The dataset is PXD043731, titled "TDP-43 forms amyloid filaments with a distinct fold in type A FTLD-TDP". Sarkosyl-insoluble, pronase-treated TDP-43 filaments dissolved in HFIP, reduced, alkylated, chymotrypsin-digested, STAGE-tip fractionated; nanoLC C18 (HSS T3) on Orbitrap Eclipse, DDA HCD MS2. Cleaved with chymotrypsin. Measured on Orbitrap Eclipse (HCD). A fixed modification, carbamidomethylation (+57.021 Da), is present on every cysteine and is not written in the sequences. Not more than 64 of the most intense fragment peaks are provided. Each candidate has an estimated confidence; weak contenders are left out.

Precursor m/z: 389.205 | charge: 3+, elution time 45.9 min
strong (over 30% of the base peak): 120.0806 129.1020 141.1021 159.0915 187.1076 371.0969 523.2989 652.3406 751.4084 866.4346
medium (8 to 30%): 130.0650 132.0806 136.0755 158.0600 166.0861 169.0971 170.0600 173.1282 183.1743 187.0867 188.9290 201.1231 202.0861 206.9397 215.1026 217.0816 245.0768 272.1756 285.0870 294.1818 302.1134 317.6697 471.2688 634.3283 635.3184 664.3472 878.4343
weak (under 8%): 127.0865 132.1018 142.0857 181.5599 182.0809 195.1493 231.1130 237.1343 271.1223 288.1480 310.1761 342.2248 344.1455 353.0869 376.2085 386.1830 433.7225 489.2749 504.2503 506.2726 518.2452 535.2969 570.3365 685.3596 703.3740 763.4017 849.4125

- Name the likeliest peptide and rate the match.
    LWDVEGRKY (prob. 99%)

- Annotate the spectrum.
  Imm-Y = 136.0755 | Imm-W = 159.0915 | y1 = 182.0809 | a2 = 272.1756 | y2 = 310.1761 | y5-H2O²⁺ = 317.6697 | internal GRK = 342.2248 | internal DVE = 344.1455 | y6²⁺ = 376.2085 | y7²⁺ = 433.7225 | internal EGRK = 471.2688 | y4-NH3 = 506.2726 | y8-NH3²⁺ = 518.2452 | y4 = 523.2989 | y5-H2O = 634.3283 | y5-NH3 = 635.3184 | y5 = 652.3406 | y6 = 751.4084 | y7-NH3 = 849.4125 | y7 = 866.4346

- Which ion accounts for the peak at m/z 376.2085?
  Peak at m/z 376.2085, assigned y6²⁺: the last 6 residues (VEGRKY), charge 2+.

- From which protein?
  Ornithine aminotransferase, mitochondrial (OAT, P04181), residues 70 to 78.